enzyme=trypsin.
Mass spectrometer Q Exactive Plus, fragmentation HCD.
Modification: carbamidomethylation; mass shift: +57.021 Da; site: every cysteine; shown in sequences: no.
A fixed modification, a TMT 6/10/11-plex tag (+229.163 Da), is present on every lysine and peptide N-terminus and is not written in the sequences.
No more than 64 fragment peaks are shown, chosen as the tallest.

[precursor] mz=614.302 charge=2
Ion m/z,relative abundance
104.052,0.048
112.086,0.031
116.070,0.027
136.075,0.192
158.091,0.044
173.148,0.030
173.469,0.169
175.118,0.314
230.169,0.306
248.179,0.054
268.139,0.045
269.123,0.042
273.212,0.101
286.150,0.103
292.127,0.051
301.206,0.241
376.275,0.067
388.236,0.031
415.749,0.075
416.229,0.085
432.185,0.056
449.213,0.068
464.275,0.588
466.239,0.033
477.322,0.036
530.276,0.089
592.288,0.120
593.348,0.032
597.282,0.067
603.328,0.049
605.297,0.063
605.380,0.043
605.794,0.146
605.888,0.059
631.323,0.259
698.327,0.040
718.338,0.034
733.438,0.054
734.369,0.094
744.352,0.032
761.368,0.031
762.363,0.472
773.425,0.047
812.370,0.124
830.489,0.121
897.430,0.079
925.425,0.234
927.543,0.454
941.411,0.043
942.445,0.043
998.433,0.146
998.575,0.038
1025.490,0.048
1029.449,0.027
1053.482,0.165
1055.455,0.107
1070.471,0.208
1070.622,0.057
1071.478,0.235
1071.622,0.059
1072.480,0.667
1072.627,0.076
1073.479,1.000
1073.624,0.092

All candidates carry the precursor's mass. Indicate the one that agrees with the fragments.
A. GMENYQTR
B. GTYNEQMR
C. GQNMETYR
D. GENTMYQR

Option D: GENTMYQR. Count the b and y ions that match: 3 for A, 4 for B, 3 for C and 12 for D.

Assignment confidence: near certain, 99%
Assignments:
175.118 → y1
466.239 → y3
597.282 → y4
698.327 → y5
812.370 → y6
941.411 → y7
416.229 → b2
530.276 → b3
631.323 → b4
762.363 → b5
925.425 → b6
1053.482 → b7
158.091 → y1-NH3
286.150 → y2-NH3
449.213 → y3-NH3
744.352 → b5-H2O
388.236 → a2
603.328 → a4
734.369 → a5
897.430 → a6
1025.490 → a7
605.297 → prec-H2O 2+
605.794 → prec-NH3 2+
104.052 → imm(M)
112.086 → imm(R-NH3)
136.075 → imm(Y)
230.169 → tag ion